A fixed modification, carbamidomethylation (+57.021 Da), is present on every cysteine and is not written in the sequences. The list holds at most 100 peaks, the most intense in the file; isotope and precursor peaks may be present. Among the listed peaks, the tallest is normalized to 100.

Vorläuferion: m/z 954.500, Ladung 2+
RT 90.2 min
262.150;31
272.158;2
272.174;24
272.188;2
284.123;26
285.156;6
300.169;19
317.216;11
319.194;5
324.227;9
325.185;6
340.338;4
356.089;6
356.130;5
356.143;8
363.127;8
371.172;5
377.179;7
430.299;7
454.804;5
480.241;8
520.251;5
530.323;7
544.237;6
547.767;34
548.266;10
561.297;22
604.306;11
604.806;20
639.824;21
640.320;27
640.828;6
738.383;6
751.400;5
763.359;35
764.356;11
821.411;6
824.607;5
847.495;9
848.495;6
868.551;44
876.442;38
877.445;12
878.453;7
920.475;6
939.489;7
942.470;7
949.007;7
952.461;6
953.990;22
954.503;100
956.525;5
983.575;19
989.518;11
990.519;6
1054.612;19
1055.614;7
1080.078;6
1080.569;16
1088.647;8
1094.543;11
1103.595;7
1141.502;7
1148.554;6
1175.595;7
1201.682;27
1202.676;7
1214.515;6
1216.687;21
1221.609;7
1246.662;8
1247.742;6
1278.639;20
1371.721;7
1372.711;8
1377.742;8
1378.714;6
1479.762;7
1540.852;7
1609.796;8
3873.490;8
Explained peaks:
y3: 317.216
y4: 430.299
y8: 868.551
y9: 983.575
y10: 1054.612
y11: 1201.682
y13: 1479.762
b2: 300.169
b4: 544.237
a2: 272.174
ADP internal: 284.123
y10 M+1: 1055.614
y11 M+1: 1202.676
Plausible peptides:
1) LWEDYFADPDIILGLK | 90%
Modifications: none | Molecular formula: C92H134N18O26 | Intensity explained: 22% | Protein match: Major facilitator superfamily (MFS) profile domain-containing protein (PHATR_33116, B5Y4E0) | Position in protein: 247-262 | Observed mass: 1906.985 Da

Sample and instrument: The sample comes from Phaeodactylum tricornutum. Recorded for this sample: material: cells. Digestion: trypsin. Data were collected on Q Exactive Plus.